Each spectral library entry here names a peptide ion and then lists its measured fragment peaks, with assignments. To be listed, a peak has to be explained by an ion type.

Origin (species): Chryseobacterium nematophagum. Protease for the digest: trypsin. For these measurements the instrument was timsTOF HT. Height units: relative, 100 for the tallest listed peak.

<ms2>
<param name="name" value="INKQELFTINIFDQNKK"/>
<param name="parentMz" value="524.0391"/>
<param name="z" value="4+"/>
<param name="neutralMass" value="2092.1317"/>
<masses>329.180 484.286 500.247 517.309 551.799 585.334 596.304 613.329 632.337 684.368 698.419 709.384 726.413 762.377 779.405 845.485 873.491 892.489 956.522 974.530 989.503 1006.532 1087.617 1102.589 1119.614 1201.645 1220.672 1367.732 1866.020 1963.036 1980.055</masses>
<heights>7 7 9 13 4 10 9 35 39 10 4 5 11 10 100 4 4 30 7 13 14 66 5 10 22 9 20 22 4 6 8</heights>
<label>"int. TIN" "b4" "int. NKQE" "y4" "y9-17^2" "a5" "b5-17" "b5" "y5" "y11^2" "a6" "b6-17" "b6" "y6-17" "y6" "a7" "b7" "y7" "b8-18" "b8" "y8-17" "y8" "b9" "y9-17" "y9" "b10" "y10" "y11" "y15" "y16-17" "y16"</label>
</ms2>
Chance of being right: 99%